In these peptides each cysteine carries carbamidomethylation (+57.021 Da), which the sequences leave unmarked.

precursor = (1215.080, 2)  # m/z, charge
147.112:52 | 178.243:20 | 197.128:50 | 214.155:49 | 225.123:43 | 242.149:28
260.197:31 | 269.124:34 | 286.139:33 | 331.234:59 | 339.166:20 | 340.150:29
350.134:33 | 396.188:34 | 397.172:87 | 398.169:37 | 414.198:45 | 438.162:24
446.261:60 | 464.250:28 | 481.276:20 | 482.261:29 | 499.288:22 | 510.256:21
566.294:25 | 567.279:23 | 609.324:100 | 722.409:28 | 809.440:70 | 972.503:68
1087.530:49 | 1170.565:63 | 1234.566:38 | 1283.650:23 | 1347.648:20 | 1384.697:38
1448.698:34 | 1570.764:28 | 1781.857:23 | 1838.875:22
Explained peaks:
609.324: y5
397.172: b4-17
809.440: y7
972.503: y8
1170.565: y10-64
446.261: y4
331.234: y3
147.112: y1
214.155: a2
1087.530: y9
414.198: b4
225.123: b2-17
1384.697: y12-64
1234.566: y10
398.169: internal PNGE
396.188: b4-18
1448.698: y12
269.124: internal GPN
350.134: internal YDA
286.139: internal LDG
260.197: y2
340.150: b3-17
1570.764: y14-64
242.149: b2
722.409: y6
566.294: b6-18
567.279: b6-17
1283.650: y11-64
1781.857: y16-64
1838.875: y17-64
510.256: b5-17
339.166: b3-18
1347.648: y11
Assignment: QLDGLGPNGETIM[+15.9949]DYSIYDAIK (99%)
Modified residues: oxidation on M13
Molecular formula: C106H165N25O38S
Theoretical neutral mass: 2428.1468 Da
Share of listed intensity explained: 87%
Backbone bonds with an ion: 14 of 21
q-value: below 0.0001
Precursor neutral mass: 2428.145 Da

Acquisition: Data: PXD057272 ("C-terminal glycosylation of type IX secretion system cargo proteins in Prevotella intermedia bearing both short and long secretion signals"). The sample was prepared from Prevotella intermedia ATCC 25611 = DSM 20706. Experimental condition: strain: ATCC 25611; medium: brain-heart infusion and tryptic soy broth with hemin, vitamin K and cysteine; time: 24 h growth. Protease used: trypsin. MS used: Orbitrap Fusion Lumos.